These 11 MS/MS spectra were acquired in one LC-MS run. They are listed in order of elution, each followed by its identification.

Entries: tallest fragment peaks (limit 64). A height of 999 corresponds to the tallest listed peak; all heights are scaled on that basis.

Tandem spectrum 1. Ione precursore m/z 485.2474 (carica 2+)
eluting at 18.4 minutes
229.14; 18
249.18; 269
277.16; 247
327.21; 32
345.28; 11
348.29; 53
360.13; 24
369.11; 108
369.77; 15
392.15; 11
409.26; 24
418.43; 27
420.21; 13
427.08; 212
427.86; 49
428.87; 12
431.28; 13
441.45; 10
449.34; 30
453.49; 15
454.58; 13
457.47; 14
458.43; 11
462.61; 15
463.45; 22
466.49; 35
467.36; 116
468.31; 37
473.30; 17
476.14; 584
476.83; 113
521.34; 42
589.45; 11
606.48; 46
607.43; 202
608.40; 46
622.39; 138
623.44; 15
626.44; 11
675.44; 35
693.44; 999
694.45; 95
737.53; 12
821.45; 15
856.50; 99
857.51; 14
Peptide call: IYATTDASK
Confidence: 99%
Alternatives: none close
PTMs: none
Chemical formula: C42H68N10O16
Matched intensity: 66%
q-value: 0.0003
Order not fixed by the main ion series: T5-K9
Matched peaks:
| m/z | ion |
|---|---|
| 521.34 | y(5) |
| 622.39 | y(6) |
| 693.44 | y(7) |
| 856.50 | y(8) |
| 277.16 | b(2) |
| 348.29 | b(3) |
| 449.34 | b(4) |
| 675.44 | y(7)-H2O |
| 249.18 | a(2) |
| 476.14 | precursor-H2O++ |
| 623.44 | y(6) 13C |
| 694.45 | y(7) 13C |
| 857.51 | y(8) 13C |

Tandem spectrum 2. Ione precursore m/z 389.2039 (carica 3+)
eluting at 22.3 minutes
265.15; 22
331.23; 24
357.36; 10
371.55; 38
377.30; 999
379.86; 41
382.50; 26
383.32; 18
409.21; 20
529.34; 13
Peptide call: EIHEQPTGVR
Confidence: 90%
Alternatives: none close
PTMs: none
Chemical formula: C49H80N16O17
Matched intensity: 5%
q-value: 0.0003
Order not fixed by the main ion series: E1-Q5, P6-T7, G8-R10
Matched peaks:
| m/z | ion |
|---|---|
| 331.23 | y(3) |
| 529.34 | y(5) |
| 265.15 | y(5)++ |

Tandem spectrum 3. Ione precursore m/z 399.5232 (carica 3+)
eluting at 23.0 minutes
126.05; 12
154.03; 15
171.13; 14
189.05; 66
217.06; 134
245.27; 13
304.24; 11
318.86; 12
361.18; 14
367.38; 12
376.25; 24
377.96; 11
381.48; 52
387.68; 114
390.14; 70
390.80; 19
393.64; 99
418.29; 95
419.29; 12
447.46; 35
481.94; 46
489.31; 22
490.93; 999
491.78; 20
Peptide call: SESEKFAGGER
Confidence: 99%
Alternatives: none close
PTMs: none
Chemical formula: C49H77N15O20
Matched intensity: 80%
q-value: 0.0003
Order not fixed by the main ion series: S1-E2, S3-F6, G8-R11
Matched peaks:
| m/z | ion |
|---|---|
| 418.29 | y(4) |
| 489.31 | y(5) |
| 490.93 | y(9)++ |
| 217.06 | b(2) |
| 390.14 | b(7)++ |
| 481.94 | y(9)-H2O++ |
| 381.48 | b(7)-H2O++ |
| 393.64 | precursor-H2O+++ |
| 419.29 | y(4) 13C |

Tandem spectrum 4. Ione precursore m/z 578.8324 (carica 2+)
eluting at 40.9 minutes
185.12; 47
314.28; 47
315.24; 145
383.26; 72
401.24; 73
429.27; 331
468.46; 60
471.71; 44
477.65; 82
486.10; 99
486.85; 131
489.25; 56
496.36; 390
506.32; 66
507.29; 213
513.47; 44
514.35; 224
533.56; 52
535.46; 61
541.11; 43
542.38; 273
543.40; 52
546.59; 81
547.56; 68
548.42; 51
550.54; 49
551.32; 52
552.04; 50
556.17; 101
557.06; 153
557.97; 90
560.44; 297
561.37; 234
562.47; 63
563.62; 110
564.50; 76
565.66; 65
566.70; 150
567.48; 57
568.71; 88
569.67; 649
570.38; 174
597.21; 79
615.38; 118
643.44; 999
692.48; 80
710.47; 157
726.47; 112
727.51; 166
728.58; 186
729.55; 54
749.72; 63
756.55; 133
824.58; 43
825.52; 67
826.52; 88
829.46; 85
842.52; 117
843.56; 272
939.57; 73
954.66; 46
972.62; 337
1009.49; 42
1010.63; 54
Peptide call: AIESITINPAK
Confidence: 99%
Alternatives: none close
PTMs: none
Chemical formula: C51H89N13O17
Matched intensity: 59%
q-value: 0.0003
Order not fixed by the main ion series: A1-I2
Matched peaks:
| m/z | ion |
|---|---|
| 315.24 | y(3) |
| 429.27 | y(4) |
| 542.38 | y(5) |
| 643.44 | y(6) |
| 756.55 | y(7) |
| 843.56 | y(8) |
| 972.62 | y(9) |
| 486.85 | y(9)++ |
| 185.12 | b(2) |
| 314.28 | b(3) |
| 401.24 | b(4) |
| 514.35 | b(5) |
| 615.38 | b(6) |
| 728.58 | b(7) |
| 842.52 | b(8) |
| 939.57 | b(9) |
| 1010.63 | b(10) |
| 826.52 | y(8)-NH3 |
| 954.66 | y(9)-H2O |
| 383.26 | b(4)-H2O |
| 496.36 | b(5)-H2O |
| 710.47 | b(7)-H2O |
| 824.58 | b(8)-H2O |
| 569.67 | precursor-H2O++ |
| 729.55 | b(7) 13C |

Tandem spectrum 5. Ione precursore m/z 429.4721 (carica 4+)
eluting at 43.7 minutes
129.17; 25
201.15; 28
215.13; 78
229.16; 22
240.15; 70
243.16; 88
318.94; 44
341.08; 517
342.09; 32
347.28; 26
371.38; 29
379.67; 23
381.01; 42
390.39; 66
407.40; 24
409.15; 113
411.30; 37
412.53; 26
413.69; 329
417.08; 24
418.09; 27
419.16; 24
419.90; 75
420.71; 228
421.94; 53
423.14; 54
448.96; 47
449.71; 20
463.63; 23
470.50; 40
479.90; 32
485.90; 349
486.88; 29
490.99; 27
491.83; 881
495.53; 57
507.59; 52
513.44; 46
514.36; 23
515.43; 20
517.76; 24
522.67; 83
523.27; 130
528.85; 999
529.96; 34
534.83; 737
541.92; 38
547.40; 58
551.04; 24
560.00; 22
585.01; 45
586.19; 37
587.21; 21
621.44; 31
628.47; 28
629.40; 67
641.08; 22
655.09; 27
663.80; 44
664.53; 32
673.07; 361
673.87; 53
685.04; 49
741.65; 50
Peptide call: LEKPEEM[Oxidation]TGHSLISK
Confidence: 99%
Alternatives: none close
PTMs: oxidation on M7
Chemical formula: C73H123N19O26S
Matched intensity: 33%
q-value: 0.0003
Order not fixed by the main ion series: P4-H10, S11-L12, I13-K15
Matched peaks:
| m/z | ion |
|---|---|
| 347.28 | y(3) |
| 547.40 | y(5) |
| 673.07 | y(12)++ |
| 491.83 | y(13)+++ |
| 534.83 | y(14)+++ |
| 243.16 | b(2) |
| 215.13 | a(2) |

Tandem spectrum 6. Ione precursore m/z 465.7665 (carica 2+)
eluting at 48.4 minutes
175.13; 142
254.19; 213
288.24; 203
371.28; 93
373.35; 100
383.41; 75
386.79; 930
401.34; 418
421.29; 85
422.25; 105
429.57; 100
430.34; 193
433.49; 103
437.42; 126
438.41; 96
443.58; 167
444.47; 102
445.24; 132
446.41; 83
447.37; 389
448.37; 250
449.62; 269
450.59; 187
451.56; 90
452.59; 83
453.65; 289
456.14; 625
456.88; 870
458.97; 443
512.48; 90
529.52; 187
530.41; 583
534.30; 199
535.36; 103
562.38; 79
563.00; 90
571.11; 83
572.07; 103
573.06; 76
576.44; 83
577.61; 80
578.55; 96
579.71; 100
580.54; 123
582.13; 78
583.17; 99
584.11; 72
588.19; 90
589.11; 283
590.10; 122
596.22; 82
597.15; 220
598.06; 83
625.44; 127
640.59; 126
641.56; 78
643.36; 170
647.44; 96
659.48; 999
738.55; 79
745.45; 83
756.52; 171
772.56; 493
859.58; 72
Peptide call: ASIEEIIR
Confidence: 99%
Alternatives: none close
PTMs: none
Chemical formula: C40H71N11O14
Matched intensity: 45%
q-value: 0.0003
Order not fixed by the main ion series: none
Matched peaks:
| m/z | ion |
|---|---|
| 175.13 | y(1) |
| 288.24 | y(2) |
| 401.34 | y(3) |
| 530.41 | y(4) |
| 659.48 | y(5) |
| 772.56 | y(6) |
| 386.79 | y(6)++ |
| 859.58 | y(7) |
| 430.34 | y(7)++ |
| 643.36 | b(6) |
| 756.52 | b(7) |
| 254.19 | b(3)-H2O |
| 625.44 | b(6)-H2O |
| 738.55 | b(7)-H2O |
| 456.88 | precursor-H2O++ |

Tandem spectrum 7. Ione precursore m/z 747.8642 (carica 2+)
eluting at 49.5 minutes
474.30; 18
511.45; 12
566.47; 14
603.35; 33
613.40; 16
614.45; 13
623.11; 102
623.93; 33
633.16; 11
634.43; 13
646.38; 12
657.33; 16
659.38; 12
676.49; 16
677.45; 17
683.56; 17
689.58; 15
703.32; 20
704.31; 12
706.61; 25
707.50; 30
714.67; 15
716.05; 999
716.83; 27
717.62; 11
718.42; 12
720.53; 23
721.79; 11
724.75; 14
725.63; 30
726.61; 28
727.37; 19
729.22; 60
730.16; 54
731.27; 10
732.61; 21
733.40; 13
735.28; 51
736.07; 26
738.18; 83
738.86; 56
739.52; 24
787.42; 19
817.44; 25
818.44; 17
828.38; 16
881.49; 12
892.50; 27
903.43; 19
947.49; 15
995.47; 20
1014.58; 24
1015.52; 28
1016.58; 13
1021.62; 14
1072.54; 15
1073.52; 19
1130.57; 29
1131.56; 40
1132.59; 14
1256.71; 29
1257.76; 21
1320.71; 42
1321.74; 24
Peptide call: SSVM[Oxidation]SIRDEIADR
Confidence: 90%
Alternatives: none close
PTMs: oxidation on M4
Chemical formula: C59H103N19O24S
Matched intensity: 1%
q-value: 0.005
Order not fixed by the main ion series: S1-D8, E9-R13
Matched peaks:
| m/z | ion |
|---|---|
| 892.50 | b(8) |

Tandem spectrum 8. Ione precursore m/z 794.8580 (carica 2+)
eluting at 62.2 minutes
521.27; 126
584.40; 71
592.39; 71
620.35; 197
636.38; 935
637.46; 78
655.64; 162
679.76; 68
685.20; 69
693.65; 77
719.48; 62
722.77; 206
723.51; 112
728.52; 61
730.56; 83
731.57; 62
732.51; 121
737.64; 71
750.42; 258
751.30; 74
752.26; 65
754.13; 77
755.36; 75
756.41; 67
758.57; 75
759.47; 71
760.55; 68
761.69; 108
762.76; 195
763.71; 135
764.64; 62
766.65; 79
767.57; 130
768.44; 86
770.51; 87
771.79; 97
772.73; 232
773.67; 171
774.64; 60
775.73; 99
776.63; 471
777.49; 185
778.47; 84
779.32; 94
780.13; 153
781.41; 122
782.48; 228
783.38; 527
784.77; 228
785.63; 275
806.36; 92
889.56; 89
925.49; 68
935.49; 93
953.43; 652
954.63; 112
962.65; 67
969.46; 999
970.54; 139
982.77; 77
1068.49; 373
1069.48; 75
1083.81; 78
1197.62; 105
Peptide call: YDLEVWM[Oxidation]PSYNR
Confidence: 99%
Alternatives: none close
PTMs: oxidation on M7
Chemical formula: C72H101N17O22S
Matched intensity: 45%
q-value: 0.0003
Order not fixed by the main ion series: Y1-L3, P8-R12
Matched peaks:
| m/z | ion |
|---|---|
| 636.38 | y(5) |
| 783.38 | y(6) |
| 969.46 | y(7) |
| 1068.49 | y(8) |
| 1197.62 | y(9) |
| 521.27 | b(4) |
| 620.35 | b(5) |
| 806.36 | b(6) |
| 953.43 | b(7) |
| 935.49 | b(7)-H2O |
| 592.39 | a(5) |
| 925.49 | a(7) |
| 637.46 | y(5) 13C |
| 954.63 | b(7) 13C |
| 970.54 | y(7) 13C |
| 1069.48 | y(8) 13C |

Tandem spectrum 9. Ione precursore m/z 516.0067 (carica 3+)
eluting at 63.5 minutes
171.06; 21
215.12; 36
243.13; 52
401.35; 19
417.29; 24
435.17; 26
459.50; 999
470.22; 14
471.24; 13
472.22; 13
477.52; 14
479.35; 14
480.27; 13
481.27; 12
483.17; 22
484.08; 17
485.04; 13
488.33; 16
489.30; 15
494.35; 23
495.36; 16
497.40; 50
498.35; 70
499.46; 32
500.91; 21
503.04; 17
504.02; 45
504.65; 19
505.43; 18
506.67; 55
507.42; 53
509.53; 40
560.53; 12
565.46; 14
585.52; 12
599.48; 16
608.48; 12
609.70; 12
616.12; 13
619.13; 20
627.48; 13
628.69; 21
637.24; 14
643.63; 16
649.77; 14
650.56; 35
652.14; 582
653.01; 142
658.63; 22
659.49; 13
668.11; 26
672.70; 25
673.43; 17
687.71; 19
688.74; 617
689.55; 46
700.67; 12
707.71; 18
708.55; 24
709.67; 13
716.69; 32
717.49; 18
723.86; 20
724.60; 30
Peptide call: VAPIQVVIVPIAAKK
Confidence: 95%
Alternatives: none close
PTMs: none
Chemical formula: C74H132N18O17
Matched intensity: 45%
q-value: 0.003
Order not fixed by the main ion series: V1-A2, P3-I11, A12-K15
Matched peaks:
| m/z | ion |
|---|---|
| 417.29 | y(4) |
| 688.74 | y(13)++ |
| 459.50 | y(13)+++ |
| 171.06 | b(2) |

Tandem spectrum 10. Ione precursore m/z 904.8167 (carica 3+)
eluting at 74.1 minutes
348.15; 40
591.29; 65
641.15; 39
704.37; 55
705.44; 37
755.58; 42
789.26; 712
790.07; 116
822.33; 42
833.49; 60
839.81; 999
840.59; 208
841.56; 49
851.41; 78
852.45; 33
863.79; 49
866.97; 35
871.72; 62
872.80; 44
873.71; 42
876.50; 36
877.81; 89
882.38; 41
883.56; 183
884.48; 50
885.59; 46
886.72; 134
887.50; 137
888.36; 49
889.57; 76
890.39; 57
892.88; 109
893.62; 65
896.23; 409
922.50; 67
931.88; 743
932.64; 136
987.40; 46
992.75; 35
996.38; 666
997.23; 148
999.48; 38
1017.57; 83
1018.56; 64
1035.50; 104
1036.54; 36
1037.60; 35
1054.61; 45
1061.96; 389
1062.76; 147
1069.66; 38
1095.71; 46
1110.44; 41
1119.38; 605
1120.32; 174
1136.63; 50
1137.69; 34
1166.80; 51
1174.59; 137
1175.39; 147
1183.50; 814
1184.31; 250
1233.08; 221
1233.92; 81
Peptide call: M[Oxidation]TVQDMEAITPQALVNIRPVSAAIK
Confidence: 99%
Alternatives: none close
PTMs: oxidation on M1
Chemical formula: C117H202N32O37S2
Matched intensity: 67%
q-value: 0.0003
Order not fixed by the main ion series: M1-T2, P11-A13, L14-K25
Matched peaks:
| m/z | ion |
|---|---|
| 641.15 | y(12)++ |
| 839.81 | y(16)++ |
| 896.23 | y(17)++ |
| 931.88 | y(18)++ |
| 996.38 | y(19)++ |
| 1061.96 | y(20)++ |
| 1119.38 | y(21)++ |
| 1183.50 | y(22)++ |
| 1233.08 | y(23)++ |
| 348.15 | b(3) |
| 591.29 | b(5) |
| 851.41 | b(7) |
| 1035.50 | b(9) |
| 1136.63 | b(10) |
| 704.37 | b(6)-H2O |
| 1017.57 | b(9)-H2O |
| 789.26 | y(15)++ or y(22)+++ |
| 887.50 | y(17)-NH3++ or y(17)-H2O++ |
| 1174.59 | y(22)-NH3++ or y(22)-H2O++ |
| 852.45 | b(7) 13C |
| 1018.56 | b(9)-H2O 13C |
| 1036.54 | b(9) 13C |
| 1137.69 | b(10) 13C |

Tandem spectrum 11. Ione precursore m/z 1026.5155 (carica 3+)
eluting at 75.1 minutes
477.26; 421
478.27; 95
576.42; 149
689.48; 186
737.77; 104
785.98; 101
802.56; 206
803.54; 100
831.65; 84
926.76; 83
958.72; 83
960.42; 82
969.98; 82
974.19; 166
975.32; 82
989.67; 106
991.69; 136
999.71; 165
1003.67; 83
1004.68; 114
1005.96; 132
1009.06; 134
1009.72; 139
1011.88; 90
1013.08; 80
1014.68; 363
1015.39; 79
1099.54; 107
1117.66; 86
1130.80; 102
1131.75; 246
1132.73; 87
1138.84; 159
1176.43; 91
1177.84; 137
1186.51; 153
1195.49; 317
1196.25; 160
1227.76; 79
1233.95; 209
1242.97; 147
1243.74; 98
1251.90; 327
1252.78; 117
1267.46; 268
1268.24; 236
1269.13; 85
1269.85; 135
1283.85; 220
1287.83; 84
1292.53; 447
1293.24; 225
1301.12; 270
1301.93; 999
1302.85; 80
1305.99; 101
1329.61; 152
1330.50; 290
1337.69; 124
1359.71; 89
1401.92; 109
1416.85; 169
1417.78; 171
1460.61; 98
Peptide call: TM[Oxidation]EPTKTALQDAGLSTGDIDDVLLVGGSTR
Confidence: 90%
Alternatives: none close
PTMs: oxidation on M2
Chemical formula: C128H217N35O50S
Matched intensity: 36%
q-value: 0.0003
Order not fixed by the main ion series: T1-L9, D11-T16, D18-I19, D20-V22, G26-S28, T29-R30
Matched peaks:
| m/z | ion |
|---|---|
| 477.26 | y(5) |
| 576.42 | y(6) |
| 689.48 | y(7) |
| 802.56 | y(8) |
| 1131.75 | y(11) |
| 1359.71 | y(13) |
| 1416.85 | y(14) |
| 989.67 | b(9) |
| 1117.66 | b(10) |
| 831.65 | b(16)++ |
| 974.19 | b(19)++ |
| 1138.84 | b(22)++ |
| 1195.49 | b(23)++ |
| 1401.92 | b(28)++ |
| 1227.76 | y(12)-NH3 |
| 1292.53 | b(25)-H2O++ |
| 1251.90 | y(25)++ or b(24)++ |
| 478.27 | y(5) 13C |
| 803.54 | y(8) 13C |
| 1132.73 | y(11) 13C |
| 1417.78 | y(14) 13C |

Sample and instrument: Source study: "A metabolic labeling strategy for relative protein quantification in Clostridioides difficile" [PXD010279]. Species sampled: Clostridioides difficile 630. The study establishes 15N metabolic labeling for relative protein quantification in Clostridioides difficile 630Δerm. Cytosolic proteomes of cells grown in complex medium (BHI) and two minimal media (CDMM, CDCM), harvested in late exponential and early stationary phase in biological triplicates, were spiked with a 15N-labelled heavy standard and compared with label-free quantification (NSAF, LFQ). Sample details: strain: 630Δerm; material: cells; extract: cytosolic protein fraction; medium: brain heart infusion (BHI) complex medium; time: late exponential phase; internal standard: 15N-labelled cells grown on 15N-CDCM. Proteins were subjected to digestion with trypsin. Data were collected with CID fragmentation on LTQ Orbitrap Velos. Fragment m/z values are accurate only to about 0.5.